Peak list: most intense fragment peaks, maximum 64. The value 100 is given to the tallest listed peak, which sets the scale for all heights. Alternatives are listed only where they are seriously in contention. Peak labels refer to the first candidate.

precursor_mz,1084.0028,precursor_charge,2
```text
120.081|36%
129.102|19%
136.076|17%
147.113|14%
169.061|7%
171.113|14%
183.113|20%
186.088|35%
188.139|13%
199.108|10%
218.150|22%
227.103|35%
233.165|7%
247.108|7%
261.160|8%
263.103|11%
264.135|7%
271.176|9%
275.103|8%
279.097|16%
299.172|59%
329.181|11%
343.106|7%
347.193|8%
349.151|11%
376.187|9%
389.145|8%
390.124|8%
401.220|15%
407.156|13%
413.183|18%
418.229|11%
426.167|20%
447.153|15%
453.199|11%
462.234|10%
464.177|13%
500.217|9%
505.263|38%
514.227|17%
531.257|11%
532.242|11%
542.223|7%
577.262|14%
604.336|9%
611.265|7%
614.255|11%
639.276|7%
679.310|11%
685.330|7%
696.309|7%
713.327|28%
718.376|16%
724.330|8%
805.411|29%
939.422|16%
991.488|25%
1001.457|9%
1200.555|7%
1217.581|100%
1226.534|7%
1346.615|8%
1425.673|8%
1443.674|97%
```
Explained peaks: 120.081 (imm F); 129.102 (y1-H2O); 136.076 (imm Y); 147.113 (y1); 171.113 (b2); 186.088 (int(GQ)); 199.108 (int(PE-CO)); 218.150 (y2); 227.103 (int(PE)); 263.103 (int(DF)); 271.176 (a3); 279.097 (int(YD)); 299.172 (b3); 329.181 (y3-H2O); 347.193 (y3); 349.151 (int(GQY)); 407.156 (int(QYD)); 413.183 (int(PEW)); 418.229 (y4); 426.167 (int(YDF)); 453.199 (int(PEPE)); 462.234 (b4); 464.177 (int(GQYD)); 500.217 (int(PEWS)); 505.263 (y5); 542.223 (int(EPEW)); 577.262 (b5); 604.336 (y6); 614.255 (int(PEWSN)); 639.276 (int(PEPEW)); 713.327 (int(PEWSNV)); 718.376 (y7); 724.330 (b6); 805.411 (y8); 991.488 (y9); 1200.555 (y11-NH3); 1217.581 (y11); 1346.615 (y12); 1425.673 (y13-H2O); 1443.674 (y13)
Call: LGQYDFPEPEWSNVSAEAK (confidence 0.99)
PTMs: none
Precursor mass error: +0.2 ppm
Matched intensity: 78%
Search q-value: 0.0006
Observed mass: 2165.991 Da
Stretches of unproven order: L1-G2, P9-E10

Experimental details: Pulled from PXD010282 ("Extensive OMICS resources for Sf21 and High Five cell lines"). The study covers Spodoptera frugiperda and Trichoplusia ni. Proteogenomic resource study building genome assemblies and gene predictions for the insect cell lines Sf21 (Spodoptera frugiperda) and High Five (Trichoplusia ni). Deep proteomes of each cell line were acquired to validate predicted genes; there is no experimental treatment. Experimental condition: strain: Sf21; material: cells; extract: tryptic peptides, high pH reversed-phase prefractionated; method: MaxQuant Andromeda peak list, HCD FTMS. Peptides were generated by digestion with trypsin. These are deconvoluted peaks, so an ion of higher charge, the precursor included, can appear at its 1+ m/z.